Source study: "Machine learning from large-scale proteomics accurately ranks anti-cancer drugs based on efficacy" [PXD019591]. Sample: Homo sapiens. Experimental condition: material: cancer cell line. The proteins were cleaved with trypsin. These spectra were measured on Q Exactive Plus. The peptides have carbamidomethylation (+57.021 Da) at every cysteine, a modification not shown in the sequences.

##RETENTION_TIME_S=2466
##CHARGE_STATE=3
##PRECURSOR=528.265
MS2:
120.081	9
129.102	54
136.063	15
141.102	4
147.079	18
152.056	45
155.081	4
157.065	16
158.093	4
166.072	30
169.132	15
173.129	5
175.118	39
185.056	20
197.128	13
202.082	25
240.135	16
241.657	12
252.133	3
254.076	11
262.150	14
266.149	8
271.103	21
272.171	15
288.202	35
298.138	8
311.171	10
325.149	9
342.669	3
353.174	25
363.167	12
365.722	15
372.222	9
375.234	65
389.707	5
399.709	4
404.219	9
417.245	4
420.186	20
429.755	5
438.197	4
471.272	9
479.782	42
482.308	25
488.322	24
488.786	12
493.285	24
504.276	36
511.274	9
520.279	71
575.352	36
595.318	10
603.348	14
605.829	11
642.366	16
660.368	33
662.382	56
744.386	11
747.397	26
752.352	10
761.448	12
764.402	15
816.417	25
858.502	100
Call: SNS(ph)VEKPVSSILSR
Certainty: firm, 99%
Other possibilities: none in contention
PTMs: phosphorylation on S3
Intensity explained: 35%
Protein: Ena/VASP-like protein (EVL, Q9UI08)
Organism: Homo sapiens
Precursor neutral mass: 1581.773 Da
Residues the ladder does not order: S1-N2, S3-K6
Matched peaks: {"175.118": "y1", "262.150": "y2", "375.234": "y3", "488.322": "y4", "575.352": "y5", "662.382": "y6", "761.448": "y7", "858.502": "y8", "429.755": "y8++", "202.082": "b2", "158.093": "y1-NH3", "372.222": "y7-H2O++", "642.366": "y12-H3PO4++", "185.056": "b2-NH3", "271.103": "b3-H3PO4"}